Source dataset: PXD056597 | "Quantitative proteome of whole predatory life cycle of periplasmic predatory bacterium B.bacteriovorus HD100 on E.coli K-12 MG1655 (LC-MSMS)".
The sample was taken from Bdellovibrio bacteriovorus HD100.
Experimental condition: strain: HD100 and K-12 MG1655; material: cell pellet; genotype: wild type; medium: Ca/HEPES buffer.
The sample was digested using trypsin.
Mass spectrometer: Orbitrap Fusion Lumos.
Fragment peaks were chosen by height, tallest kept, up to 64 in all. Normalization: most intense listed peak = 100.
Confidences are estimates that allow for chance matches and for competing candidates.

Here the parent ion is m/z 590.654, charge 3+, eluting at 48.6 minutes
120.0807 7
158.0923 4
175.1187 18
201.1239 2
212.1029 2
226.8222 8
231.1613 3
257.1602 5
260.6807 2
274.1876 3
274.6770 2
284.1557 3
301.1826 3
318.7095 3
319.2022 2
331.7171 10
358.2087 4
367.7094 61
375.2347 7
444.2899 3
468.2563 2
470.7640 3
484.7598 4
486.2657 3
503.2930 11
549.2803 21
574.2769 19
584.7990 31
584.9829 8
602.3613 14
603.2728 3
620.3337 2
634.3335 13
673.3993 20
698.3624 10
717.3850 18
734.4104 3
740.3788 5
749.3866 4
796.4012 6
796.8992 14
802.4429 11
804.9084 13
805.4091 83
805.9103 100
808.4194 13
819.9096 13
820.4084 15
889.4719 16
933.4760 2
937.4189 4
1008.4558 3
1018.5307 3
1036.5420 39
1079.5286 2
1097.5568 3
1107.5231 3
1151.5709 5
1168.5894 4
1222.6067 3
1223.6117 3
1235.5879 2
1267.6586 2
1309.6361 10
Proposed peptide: (+304.21)-RSADFSEAVQTVR, very strong, 99%
Elemental formula: C69[13C]7H125N21[15N]2O25; Explained intensity: 52%; Bond coverage: 12 of 12; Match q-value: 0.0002; Protein match: Major outer membrane protein (Bd0427, Q6MQN4); Location: 89-101; Taxon: Bdellovibrio bacteriovorus; Measured neutral mass: 1768.940 Da
Peak annotations:
immonium F 120.0807
y1-NH3 158.0923
y1 175.1187
internal TV 201.1239
b1++ 231.1613
y2-NH3 257.1602
y2 274.1876
b2++ 274.6770
y3-NH3 358.2087
b4++ 367.7094
y3 375.2347
b6++ 484.7598
y4-NH3 486.2657
y4 503.2930
b7++ 549.2803
b8++ 584.7990
precursor-NH3+++ 584.9829
y5 602.3613
b9++ 634.3335
y6 673.3993
b10++ 698.3624
b4-NH3 717.3850
b4 734.4104
b11-NH3++ 740.3788
y7 802.4429
y8 889.4719
y9-H2O 1018.5307
y9 1036.5420
b7 1097.5568
y10 1151.5709
b8 1168.5894
y11 1222.6067
y11 isotope 1223.6117
b9 1267.6586
y12 1309.6361